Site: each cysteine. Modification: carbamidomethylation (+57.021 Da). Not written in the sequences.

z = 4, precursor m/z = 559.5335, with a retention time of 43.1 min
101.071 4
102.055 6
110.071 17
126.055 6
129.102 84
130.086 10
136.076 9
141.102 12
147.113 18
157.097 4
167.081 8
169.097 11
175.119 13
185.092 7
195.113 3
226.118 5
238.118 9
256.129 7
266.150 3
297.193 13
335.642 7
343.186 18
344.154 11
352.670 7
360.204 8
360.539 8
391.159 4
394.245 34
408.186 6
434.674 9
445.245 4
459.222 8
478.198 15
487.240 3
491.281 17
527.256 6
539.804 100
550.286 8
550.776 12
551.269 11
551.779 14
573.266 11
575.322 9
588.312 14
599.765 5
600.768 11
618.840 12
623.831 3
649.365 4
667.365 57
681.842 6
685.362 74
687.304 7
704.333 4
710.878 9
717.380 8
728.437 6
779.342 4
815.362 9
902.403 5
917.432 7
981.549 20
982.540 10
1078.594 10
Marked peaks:
  101.071 Imm-Q
  141.102 int. AP-CO
  157.097 int. SP-CO
  167.081 int. SP-H2O
  169.097 int. AP
  175.119 y_1
  185.092 int. SP
  195.113 int. PP
  226.118 b_2-NH3
  238.118 int. PSA-H2O
  256.129 int. PSA
  266.150 int. APP
  297.193 int. PAK
  335.642 b_6-NH3++
  343.186 y_6++
  344.154 b_6++
  360.204 y_10+++
  360.539 y_10+++ M+1
  394.245 int. PPAK
  408.186 b_7++
  445.245 y_13+++
  459.222 b_4
  491.281 y_9++
  539.804 y_10++
  573.266 b_5
  575.322 y_11++
  588.312 y_5
  618.840 y_12++
  667.365 y_13++
  685.362 y_6
  687.304 b_6
  710.878 y_14++
  815.362 b_7
  902.403 b_8
  981.549 y_9
  1078.594 y_10
Peptide call: KNTN[Deamidated]NNQSPSAPPAKPPSTQR [moderate]; KN[Deamidated]TNNNQSPSAPPAKPPSTQR [very low]; KNTNN[Deamidated]NQSPSAPPAKPPSTQR [very low]
Localization is not certain.
Organism: Homo sapiens

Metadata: Sample from Homo sapiens. Sample conditions: material: ejaculated spermatozoa. Fragmentation was carried out by HCD.